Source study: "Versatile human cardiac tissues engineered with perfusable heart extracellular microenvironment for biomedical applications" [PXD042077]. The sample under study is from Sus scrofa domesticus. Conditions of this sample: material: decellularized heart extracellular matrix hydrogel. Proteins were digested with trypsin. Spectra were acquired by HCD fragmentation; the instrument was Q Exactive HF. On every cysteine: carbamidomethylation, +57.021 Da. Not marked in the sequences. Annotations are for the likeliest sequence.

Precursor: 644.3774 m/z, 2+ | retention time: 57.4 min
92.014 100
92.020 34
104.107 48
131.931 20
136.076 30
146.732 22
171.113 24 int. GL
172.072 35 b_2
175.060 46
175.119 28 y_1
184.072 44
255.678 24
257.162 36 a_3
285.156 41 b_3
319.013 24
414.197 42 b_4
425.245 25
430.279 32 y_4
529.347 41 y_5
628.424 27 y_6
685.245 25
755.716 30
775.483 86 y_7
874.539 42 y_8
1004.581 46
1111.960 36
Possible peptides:
- [Carbamyl]-AGLEVFVVVVGR [high, 85%]
- something else [very low, 15%]
Modifications: carbamylation on the N-terminus | Error: +4.3 ppm | Intensity explained: 44% | Bond coverage: 8 of 11 | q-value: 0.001 | Neutral mass: 1286.740 Da | Residues the ladder does not order: A1-G2, V9-G11